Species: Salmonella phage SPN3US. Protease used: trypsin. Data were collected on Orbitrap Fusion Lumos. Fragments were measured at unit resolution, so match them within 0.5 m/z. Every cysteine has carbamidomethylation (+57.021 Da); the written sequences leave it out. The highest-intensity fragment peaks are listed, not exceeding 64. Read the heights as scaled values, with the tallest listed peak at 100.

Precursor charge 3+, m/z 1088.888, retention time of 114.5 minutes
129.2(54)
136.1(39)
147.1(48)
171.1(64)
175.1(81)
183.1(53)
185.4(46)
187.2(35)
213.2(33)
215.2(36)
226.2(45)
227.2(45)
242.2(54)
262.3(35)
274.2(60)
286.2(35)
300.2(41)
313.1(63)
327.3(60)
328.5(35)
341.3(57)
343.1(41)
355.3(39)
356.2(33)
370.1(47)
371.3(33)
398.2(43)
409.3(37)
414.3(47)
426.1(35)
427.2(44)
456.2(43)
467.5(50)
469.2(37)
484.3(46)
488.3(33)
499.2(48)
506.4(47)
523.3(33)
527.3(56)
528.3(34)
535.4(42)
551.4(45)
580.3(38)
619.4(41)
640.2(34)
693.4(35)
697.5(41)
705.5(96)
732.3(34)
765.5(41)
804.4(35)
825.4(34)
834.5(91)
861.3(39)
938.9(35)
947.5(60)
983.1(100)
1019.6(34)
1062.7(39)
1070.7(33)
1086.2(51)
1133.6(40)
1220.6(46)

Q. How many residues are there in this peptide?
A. The peptide has 31 residues.

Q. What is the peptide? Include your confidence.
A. GALDVAIGQLGVPFTCIGQM(ox)SADIEGLNFVR 98%

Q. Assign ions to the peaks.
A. {"y1": 175.1, "y2": 274.2, "y4": 535.4, "y6": 705.5, "y7": 834.5, "y8": 947.5, "y9": 1062.7, "y10": 1133.6, "y19^2": 1086.2, "b2": 129.2, "b3": 242.2, "b5": 456.2, "b6": 527.3, "b8": 697.5, "b9": 825.4, "y11 or y22^2": 1220.6}

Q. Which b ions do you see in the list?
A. b2, b3, b5, b6, b8 and b9.

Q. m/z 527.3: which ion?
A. The peak at m/z 527.3 is b6: the first 6 residues (GALDVA), charge 1+.

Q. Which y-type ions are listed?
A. y1, y2, y4, y6, y7, y8, y9, y10 and y19.

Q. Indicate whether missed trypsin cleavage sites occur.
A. Count: 0.